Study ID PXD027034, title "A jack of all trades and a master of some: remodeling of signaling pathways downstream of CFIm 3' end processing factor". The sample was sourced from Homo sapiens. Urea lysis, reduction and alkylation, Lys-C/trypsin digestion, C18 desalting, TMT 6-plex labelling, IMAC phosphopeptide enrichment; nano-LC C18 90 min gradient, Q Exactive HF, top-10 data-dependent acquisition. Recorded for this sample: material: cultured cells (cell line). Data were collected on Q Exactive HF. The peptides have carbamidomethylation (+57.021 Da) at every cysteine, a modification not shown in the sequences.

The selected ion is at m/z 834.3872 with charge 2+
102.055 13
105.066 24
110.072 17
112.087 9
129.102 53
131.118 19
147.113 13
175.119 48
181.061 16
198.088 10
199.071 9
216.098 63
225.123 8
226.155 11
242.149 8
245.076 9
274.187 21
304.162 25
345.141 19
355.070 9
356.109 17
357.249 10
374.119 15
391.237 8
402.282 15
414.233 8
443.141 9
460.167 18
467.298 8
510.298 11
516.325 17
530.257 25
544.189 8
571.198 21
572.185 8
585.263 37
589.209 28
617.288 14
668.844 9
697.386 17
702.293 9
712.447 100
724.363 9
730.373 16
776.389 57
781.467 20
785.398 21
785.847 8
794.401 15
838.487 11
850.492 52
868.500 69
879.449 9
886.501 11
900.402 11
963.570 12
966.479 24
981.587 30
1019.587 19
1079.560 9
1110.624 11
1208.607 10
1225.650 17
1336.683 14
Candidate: SQEDEISS[+79.9663]PVNKVR, probability 99%
Monoisotopic mass: 1666.7563 Da
Protein match: Telomere-associated protein RIF1 (RIF1, Q5UIP0)
Organism: Homo sapiens
Measured neutral mass: 1666.760 Da
Residues whose order the peaks leave open: S1-Q2, P9-V10
Fragment matches: 712.447 y6, 868.500 y8-H3PO4, 216.098 b2, 175.119 y1, 981.587 y9-H3PO4, 589.209 b5, 966.479 y8, 785.398 precursor-H3PO4++, 571.198 b5-H2O, 274.187 y2, 781.467 y7-H3PO4, 345.141 b3, 460.167 b4, 1225.650 y11-H3PO4, 516.325 y4, 356.109 EDE-H2O internal, 402.282 y3, 374.119 EDE internal, 102.055 immonium E, 1110.624 y10-H3PO4, 1208.607 y10, 198.088 b2-H2O, 879.449 y7, 702.293 b6, 199.071 b2-NH3, 112.087 immonium R-NH3, 245.076 ED internal, 1079.560 y9, 443.141 b4-NH3, 572.185 b5-NH3, 391.237 y7-H3PO4++